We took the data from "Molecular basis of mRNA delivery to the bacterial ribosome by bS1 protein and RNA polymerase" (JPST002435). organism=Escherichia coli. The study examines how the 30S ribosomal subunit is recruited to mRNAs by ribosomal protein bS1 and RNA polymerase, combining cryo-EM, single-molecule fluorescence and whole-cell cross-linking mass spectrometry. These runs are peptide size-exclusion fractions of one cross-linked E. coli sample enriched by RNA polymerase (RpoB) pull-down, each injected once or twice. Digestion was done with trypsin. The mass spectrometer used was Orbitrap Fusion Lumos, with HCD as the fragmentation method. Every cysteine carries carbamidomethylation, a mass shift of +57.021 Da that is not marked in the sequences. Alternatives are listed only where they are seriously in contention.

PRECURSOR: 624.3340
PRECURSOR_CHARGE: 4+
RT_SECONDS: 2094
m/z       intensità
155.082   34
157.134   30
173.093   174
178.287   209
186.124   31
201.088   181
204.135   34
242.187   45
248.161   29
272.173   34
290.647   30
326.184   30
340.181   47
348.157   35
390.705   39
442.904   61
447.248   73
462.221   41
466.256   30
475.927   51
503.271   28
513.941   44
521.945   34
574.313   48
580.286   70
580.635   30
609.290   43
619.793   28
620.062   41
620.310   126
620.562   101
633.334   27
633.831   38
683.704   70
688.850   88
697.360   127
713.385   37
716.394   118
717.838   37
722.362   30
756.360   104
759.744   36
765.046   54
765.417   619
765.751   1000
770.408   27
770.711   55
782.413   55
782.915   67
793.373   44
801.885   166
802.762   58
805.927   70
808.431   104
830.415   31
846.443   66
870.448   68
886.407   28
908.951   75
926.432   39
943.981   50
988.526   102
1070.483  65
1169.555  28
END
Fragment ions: 173.093 [a2]; 201.088 [b2]; 248.161 [y2]; 348.157 [b3]; 466.256 [b9^2]; 521.945 [y14^3]; 574.313 [y21^4]; 633.334 [y11^2]; 633.831 [y11^2 isotope]; 688.850 [y12-17^2]; 697.360 [y12^2]; 716.394 [y20^3]; 765.417 [y21^3]; 765.751 [y21^3 isotope]; 782.413 [y14^2]; 782.915 [y14^2 isotope]; 808.431 [y22^3]; 846.443 [y16^2]; 988.526 [b10]
Shortlist:
1. AEFVRISGAGIQESHVHDVTITK (highly likely, 90%)
PTMs: none
Formula: C109H176N32O35
Calculated mass: 2493.2976 Da
Precursor error: +3.7 ppm
Backbone bonds with an ion: 9 of 22
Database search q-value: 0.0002
Precursor neutral mass: 2493.307 Da
Looks chimeric with: GKEQHVTIPAHQVNAEFFEEGK/4 at m/z 624.57, with 186.124 [b2]; 204.135 [y2]; 462.221 [y4]; 580.286 [b5]; 609.290 [y5]; 756.360 [y6]; 1070.483 [y9]; 1169.555 [y10]